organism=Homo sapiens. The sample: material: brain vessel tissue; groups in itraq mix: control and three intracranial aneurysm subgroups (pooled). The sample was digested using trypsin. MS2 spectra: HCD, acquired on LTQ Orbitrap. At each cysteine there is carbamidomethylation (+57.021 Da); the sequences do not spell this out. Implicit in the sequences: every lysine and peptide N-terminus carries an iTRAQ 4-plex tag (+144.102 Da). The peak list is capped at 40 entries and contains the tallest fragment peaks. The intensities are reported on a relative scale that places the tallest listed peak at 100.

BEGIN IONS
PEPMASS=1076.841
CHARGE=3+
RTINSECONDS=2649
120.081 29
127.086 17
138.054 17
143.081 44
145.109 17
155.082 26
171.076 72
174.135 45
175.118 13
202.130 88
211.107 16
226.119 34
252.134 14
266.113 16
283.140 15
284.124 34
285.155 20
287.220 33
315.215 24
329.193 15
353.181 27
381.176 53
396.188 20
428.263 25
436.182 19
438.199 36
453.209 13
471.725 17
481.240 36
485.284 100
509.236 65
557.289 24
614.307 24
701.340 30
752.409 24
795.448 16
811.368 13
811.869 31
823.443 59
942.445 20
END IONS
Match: GLP[+15.9949]GPP[+15.9949]GAP[+15.9949]GPQGFQGPPGEP[+15.9949]GEP[+15.9949]GASGPMGPR
Estimated probability: 35%
Measured neutral mass: 3227.501 Da
Assignments: 175.118 y1+ | 329.193 y3+ | 557.289 y5+ | 614.307 y6+ | 701.340 y7+ | 942.445 y10+ | 471.725 y10++ | 811.368 y17++ | 202.130 b1+ | 315.215 b2+ | 428.263 b3+ | 485.284 b4+ | 752.409 b7+ | 823.443 b8+ | 174.135 a1+ | 287.220 a2+ | 795.448 a8+ | 127.086 internal GP-CO | 143.081 internal P[+15.9949]G-CO | 155.082 internal GP | 171.076 internal P[+15.9949]G | 211.107 internal PP[+15.9949] | 226.119 internal PQ | 252.134 internal GPP | 266.113 internal PGE-H2O | 283.140 internal GPQ | 284.124 internal PGE | 381.176 internal P[+15.9949]GPP[+15.9949] | 396.188 internal P[+15.9949]GPQ | 438.199 internal P[+15.9949]GPP[+15.9949]G | 453.209 internal P[+15.9949]GPQG | 509.236 internal P[+15.9949]GPP[+15.9949]GA | 120.081 F immonium | 145.109 tag ion